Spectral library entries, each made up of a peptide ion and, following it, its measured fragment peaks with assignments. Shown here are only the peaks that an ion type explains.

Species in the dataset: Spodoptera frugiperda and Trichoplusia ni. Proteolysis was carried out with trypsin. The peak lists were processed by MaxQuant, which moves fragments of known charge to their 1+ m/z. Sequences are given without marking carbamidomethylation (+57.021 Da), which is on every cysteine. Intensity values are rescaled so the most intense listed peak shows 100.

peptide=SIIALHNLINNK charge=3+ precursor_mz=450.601
110.072: 30.7 Imm-H
129.102: 36.2 y1-H2O
130.086: 26.9 y1-NH3
147.113: 28.3 y1
157.134: 11.2 int(IA-CO)
173.129: 100.0 a2
185.129: 10.7 int(IA)
201.123: 15.7 b2
228.135: 3.6 int(NL)
244.129: 3.6 y2-NH3
251.150: 7.0 int(LH)
252.110: 5.2 int(HN)
261.156: 6.7 y2
322.187: 5.6 int(ALH)
358.172: 3.3 y3-NH3
365.192: 6.3 int(LHN)
375.198: 7.8 y3
436.230: 4.7 int(ALHN)
478.276: 7.1 int(LHNL)
488.281: 4.8 y4
601.368: 3.3 y5
715.411: 9.6 y6
835.441: 3.4 y7-NH3
852.469: 23.5 y7
965.554: 4.9 y8
1036.591: 4.8 y9
Reliability: confident, 99%

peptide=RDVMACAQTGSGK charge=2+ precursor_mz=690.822
129.102: 100.0 y1-H2O
130.086: 34.8 y1-NH3
133.043: 8.6 Imm-C(cam)
147.113: 44.3 y1
186.123: 25.7 y2-H2O
187.108: 8.0 y2-NH3
204.134: 68.1 y2
272.135: 17.9 b2
291.166: 40.9 y3
348.187: 46.4 y4
449.235: 45.8 y5
502.244: 18.1 b4
545.286: 9.2 a5
560.266: 9.3 y6-NH3
573.281: 29.8 b5
681.815: 13.9 prec-H2O++
733.309: 42.0 b6
776.354: 29.7 a7
804.348: 45.0 b7
904.410: 30.9 a8
932.405: 49.5 b8
1005.458: 21.8 a9
1015.439: 18.4 b9-H2O
1033.460: 13.3 b9
1062.484: 9.0 a10
1090.474: 19.2 b10
1149.511: 20.8 a11
1177.506: 14.9 b11
1206.533: 9.4 y12-H2O
1234.525: 15.8 b12
Reliability: confident, 99%

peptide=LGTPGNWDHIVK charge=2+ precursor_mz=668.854
110.072: 27.2 Imm-H
129.102: 58.4 y1-H2O
130.086: 29.6 y1-NH3
143.118: 7.0 a2
147.113: 55.3 y1
171.113: 43.6 b2
244.165: 12.3 a3
246.181: 33.3 y2
254.147: 8.1 b3-H2O
269.125: 13.5 int(PGN)
272.160: 13.0 b3
359.265: 9.5 y3
366.178: 7.2 int(DHI)
496.325: 27.5 y4
570.231: 15.4 int(PGNWD)
611.352: 12.0 y5
707.289: 38.9 int(PGNWDH)
797.432: 11.5 y6
911.474: 14.4 y7
960.432: 10.9 b9-H2O
968.496: 38.1 y8
1065.548: 100.0 y9
1148.586: 7.7 y10-H2O
1205.611: 7.6 y11-H2O
Reliability: confident, 99%